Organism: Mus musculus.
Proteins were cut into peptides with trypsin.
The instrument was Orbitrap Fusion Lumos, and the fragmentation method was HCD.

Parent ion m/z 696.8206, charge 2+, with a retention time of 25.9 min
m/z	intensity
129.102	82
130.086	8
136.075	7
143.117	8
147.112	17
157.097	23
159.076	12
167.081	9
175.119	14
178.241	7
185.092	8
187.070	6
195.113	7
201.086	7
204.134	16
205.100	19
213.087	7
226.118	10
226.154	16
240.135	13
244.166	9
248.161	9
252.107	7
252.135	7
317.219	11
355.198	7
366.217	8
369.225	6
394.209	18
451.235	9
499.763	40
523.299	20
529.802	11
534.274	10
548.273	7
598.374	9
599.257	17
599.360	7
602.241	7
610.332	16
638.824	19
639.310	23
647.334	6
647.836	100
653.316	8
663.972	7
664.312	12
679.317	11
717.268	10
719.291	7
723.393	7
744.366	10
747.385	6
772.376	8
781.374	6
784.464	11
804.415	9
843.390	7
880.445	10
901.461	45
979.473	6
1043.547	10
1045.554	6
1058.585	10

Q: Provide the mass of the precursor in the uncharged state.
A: Result 1391.627 Da; calc: (m/z − 1.00728) × 2.

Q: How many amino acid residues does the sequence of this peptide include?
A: Its length is 14 residues.

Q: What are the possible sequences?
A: GGLS[Phospho]PPGHSPGPPR
Assignment confidence: probable

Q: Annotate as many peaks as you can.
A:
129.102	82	none
130.086	8	none
136.075	7	none
143.117	8	none
147.112	17	none
157.097	23	none
159.076	12	none
167.081	9	none
175.119	14	y1
178.241	7	none
185.092	8	none
187.070	6	none
195.113	7	none
201.086	7	none
204.134	16	none
205.100	19	none
213.087	7	none
226.118	10	none
226.154	16	none
240.135	13	none
244.166	9	none
248.161	9	none
252.107	7	none
252.135	7	internal PPG
317.219	11	none
355.198	7	none
366.217	8	none
369.225	6	y3
394.209	18	b5-98
451.235	9	y9(2+)
499.763	40	y10(2+)
523.299	20	y5
529.802	11	none
534.274	10	y11-98(2+)
548.273	7	none
598.374	9	none
599.257	17	none
599.360	7	none
602.241	7	none
610.332	16	y6
638.824	19	none
639.310	23	none
647.334	6	none
647.836	100	p-98(2+)
653.316	8	none
663.972	7	none
664.312	12	none
679.317	11	none
717.268	10	none
719.291	7	none
723.393	7	none
744.366	10	none
747.385	6	y7
772.376	8	b9-98
781.374	6	none
784.464	11	none
804.415	9	y8
843.390	7	none
880.445	10	none
901.461	45	y9
979.473	6	none
1043.547	10	none
1045.554	6	none
1058.585	10	none

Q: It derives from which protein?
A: Potassium/sodium hyperpolarization-activated cyclic nucleotide-gated channel 4 (Hcn4, O70507), residues 1023 to 1036.

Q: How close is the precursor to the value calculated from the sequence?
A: The mass error is -5.8 ppm, as the calculated m/z is 696.8246.